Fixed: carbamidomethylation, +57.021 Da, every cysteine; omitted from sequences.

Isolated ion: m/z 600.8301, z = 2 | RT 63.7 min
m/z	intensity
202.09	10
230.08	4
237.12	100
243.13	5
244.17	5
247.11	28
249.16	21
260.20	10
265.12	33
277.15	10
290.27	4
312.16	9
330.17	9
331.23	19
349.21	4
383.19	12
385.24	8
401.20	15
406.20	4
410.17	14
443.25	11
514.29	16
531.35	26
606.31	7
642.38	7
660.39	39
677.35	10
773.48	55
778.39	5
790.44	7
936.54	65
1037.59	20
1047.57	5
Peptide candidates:
1. YTYLEK[+72.0211]AIK [75%]
2. none of these [25%]
Observed mass: 1199.646 Da
Fragment matches:
202.09	10	?
230.08	4	?
237.12	100	a2
243.13	5	internal LE
244.17	5	?
247.11	28	b2-H2O
249.16	21	internal YL-CO
260.20	10	y2
265.12	33	b2
277.15	10	internal YL
290.27	4	?
312.16	9	internal EK[+72.0211]-H2O
330.17	9	internal EK[+72.0211]
331.23	19	y3
349.21	4	?
383.19	12	internal EK[+72.0211]A-H2O
385.24	8	internal K[+72.0211]AI
401.20	15	internal EK[+72.0211]A
406.20	4	internal YLE
410.17	14	b3-H2O
443.25	11	internal LEK[+72.0211]
514.29	16	internal LEK[+72.0211]A
531.35	26	y4
606.31	7	internal YLEK[+72.0211]
642.38	7	y5-H2O
660.39	39	y5
677.35	10	?
773.48	55	y6
778.39	5	?
790.44	7	?
936.54	65	y7
1037.59	20	y8
1047.57	5	?

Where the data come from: Sampled organism(s): Homo sapiens. The study asks whether the sirtuins SIRT1 and SIRT3 remove lysine lactylation (Kla) and which proteins they target. Proteins from wild-type, SIRT1 knockout and SIRT3 knockout HepG2 cells were digested, and lactylated or acetylated peptides were enriched with pan-specific antibodies and quantified. The sample: strain: HepG2; material: cells; health: hepatoblastoma; genotype: SIRT1 knockout; extract: lysine lactylation peptide enrichment (pan anti-Kla). Digest: trypsin. Acquisition: HCD on Q Exactive HF.